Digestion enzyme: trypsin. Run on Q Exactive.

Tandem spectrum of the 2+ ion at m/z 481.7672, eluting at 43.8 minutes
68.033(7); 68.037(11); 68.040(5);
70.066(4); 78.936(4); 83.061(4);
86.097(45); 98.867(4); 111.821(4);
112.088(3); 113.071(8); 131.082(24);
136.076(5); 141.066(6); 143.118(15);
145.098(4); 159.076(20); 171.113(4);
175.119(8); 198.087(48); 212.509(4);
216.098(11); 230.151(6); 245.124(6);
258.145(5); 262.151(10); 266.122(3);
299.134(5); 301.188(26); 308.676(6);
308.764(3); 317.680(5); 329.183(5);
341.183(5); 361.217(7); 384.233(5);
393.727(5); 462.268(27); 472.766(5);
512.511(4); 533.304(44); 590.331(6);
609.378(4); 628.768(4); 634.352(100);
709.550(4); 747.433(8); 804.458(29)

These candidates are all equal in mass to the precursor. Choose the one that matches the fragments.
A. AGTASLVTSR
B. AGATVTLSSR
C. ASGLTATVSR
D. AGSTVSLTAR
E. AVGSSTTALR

C; ASGLTATVSR. Looking at matched b and y ions, we get 3 for A, 3 for B, 12 for C, 3 for D and 2 for E.

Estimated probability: 99%
Identified fragments:
L/I immonium: 86.097
R-NH3 immonium: 112.088
a2: 131.082
b2-H2O: 141.066
int. GL-CO: 143.118
b2: 159.076
int. GL: 171.113
y1: 175.119
b3-H2O: 198.087
b3: 216.098
y2-NH3: 245.124
int. SGL: 258.145
y2: 262.151
a4: 301.188
y6-H2O++: 308.676
y6++: 317.680
b4: 329.183
y3: 361.217
y8-H2O++: 393.727
y4: 462.268
prec-H2O++: 472.766
y5: 533.304
y6: 634.352
y7: 747.433
y8: 804.458